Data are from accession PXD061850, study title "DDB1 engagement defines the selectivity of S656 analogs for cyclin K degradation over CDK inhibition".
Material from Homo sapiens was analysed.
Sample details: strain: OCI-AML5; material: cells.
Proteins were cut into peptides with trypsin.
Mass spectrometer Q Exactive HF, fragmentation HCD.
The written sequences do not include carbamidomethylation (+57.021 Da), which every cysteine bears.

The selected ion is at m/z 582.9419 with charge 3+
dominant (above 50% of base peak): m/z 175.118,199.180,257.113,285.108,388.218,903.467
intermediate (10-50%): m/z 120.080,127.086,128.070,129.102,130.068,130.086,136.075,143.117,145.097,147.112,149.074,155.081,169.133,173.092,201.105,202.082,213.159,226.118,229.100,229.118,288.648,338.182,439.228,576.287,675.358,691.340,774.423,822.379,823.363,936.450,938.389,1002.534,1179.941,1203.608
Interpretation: (+26)-EEMQSNVEVVHTYR
How sure: 85%
Lower-ranked matches: anything else (15%)
Mods: an acetaldehyde adduct on the N-terminus | Calculated monoisotopic mass: 1745.8043 Da | Precursor mass error: -0.2 ppm | Cleavages seen: 10 of 13 | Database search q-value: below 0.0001 | Source protein: Protein NDRG1 (NDRG1, Q92597) | Location: 199-212 | Order taken from the database: E1-E2, M3-Q4, S5-N6
Fragment assignments:
m/z 175.118: y1+
m/z 338.182: y2+
m/z 439.228: y3+
m/z 576.287: y4+
m/z 288.648: y4++
m/z 675.358: y5+
m/z 774.423: y6+
m/z 903.467: y7+
m/z 1002.534: y8+
m/z 1203.608: y10+
m/z 285.108: b2+
m/z 128.070: a1+
m/z 257.113: a2+
m/z 202.082: int SN
m/z 229.118: int VE
m/z 136.075: immonium Y